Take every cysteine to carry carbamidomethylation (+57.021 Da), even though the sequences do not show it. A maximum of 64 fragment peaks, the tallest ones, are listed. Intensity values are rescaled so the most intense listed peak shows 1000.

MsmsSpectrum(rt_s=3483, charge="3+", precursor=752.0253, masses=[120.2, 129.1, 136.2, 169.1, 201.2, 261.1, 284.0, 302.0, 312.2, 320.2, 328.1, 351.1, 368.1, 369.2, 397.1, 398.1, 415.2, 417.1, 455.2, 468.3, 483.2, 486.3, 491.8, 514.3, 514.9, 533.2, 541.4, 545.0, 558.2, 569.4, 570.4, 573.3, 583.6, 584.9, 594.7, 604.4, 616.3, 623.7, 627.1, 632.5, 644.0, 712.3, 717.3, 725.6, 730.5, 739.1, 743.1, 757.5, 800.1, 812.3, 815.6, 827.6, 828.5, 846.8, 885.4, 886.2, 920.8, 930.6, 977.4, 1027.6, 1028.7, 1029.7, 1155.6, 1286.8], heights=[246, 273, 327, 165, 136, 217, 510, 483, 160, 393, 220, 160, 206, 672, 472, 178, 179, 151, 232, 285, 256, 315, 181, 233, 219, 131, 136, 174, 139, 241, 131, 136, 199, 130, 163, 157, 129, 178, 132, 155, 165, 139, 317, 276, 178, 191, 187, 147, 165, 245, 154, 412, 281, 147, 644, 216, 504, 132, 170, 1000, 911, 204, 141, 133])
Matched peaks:
1027.6,y9
885.4,y15++
284.0,b3-H2O
920.8,y16++
302.0,b3
827.6,y14++
136.2,imm Y
486.3,b5
468.3,b5-H2O
725.6,y12++
129.1,y1-H2O
120.2,imm F
514.3,y9++
455.2,y4
261.1,y2
583.6,y5
415.2,b4
730.5,y6
977.4,y17++
169.1,b2-H2O
644.0,y11++
1155.6,y10
712.3,y6-H2O
541.4,b10-H2O++
1286.8,y11
930.6,y8
533.2,y13+++
Assignment: EGDLADGFYMQPTVFKGHNK (99%)
Monoisotopic mass: 2253.0525 Da; Intensity explained: 48%; Backbone bonds with an ion: 14 of 19; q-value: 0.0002; Protein: Aldehyde dehydrogenase (aldA, A0A1S1P1Q5); Location: 377-396; Species: Methylorubrum extorquens; Neutral mass: 2253.054 Da

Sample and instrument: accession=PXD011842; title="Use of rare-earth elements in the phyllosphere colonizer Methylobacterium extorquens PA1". Species sampled: Methylorubrum extorquens PA1. The sample: strain: PA1; material: bacterial cells. Digestion of the proteins employed trypsin. How were the spectra acquired? On Orbitrap Fusion, using HCD. Low-resolution MS/MS; allow 0.5 m/z on fragment masses.